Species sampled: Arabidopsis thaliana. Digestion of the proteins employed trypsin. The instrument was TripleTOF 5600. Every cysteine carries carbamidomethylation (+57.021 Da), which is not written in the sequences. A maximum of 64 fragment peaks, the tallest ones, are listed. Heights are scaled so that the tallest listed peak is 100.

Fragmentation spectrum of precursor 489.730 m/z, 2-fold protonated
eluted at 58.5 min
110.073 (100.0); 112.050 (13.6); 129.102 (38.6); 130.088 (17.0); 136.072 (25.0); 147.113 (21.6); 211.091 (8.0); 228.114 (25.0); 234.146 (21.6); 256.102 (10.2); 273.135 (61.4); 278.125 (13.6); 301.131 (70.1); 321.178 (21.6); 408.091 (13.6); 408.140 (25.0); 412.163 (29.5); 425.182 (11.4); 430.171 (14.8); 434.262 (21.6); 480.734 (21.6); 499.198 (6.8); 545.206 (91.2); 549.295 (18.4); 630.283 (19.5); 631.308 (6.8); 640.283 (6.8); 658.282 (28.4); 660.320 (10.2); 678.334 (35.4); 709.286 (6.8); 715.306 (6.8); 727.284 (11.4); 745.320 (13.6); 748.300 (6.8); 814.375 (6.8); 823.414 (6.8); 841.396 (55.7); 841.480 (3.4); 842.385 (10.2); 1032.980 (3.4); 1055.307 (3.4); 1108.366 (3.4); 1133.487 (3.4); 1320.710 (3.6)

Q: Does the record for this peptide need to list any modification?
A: No, nothing to report.

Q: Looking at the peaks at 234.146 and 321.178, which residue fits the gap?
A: Measured gap 87.032 versus residue mass 87.032: a match to serine (S).

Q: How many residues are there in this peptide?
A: The peptide is 8 residues long.

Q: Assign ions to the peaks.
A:
- 147.113: y1
- 234.146: y2
- 321.178: y3
- 434.262: y4
- 549.295: y5
- 678.334: y6
- 841.396: y7
- 301.131: b2
- 430.171: b3
- 545.206: b4
- 658.282: b5
- 745.320: b6
- 129.102: y1-H2O
- 130.088: y1-NH3
- 660.320: y6-H2O
- 412.163: b3-H2O
- 640.283: b5-H2O
- 273.135: a2
- 480.734: parent-H2O 2+
- 408.140: int YED
- 110.073: Imm-H

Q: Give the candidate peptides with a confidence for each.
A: {"HYEDLSSK": "almost certain, 99%"}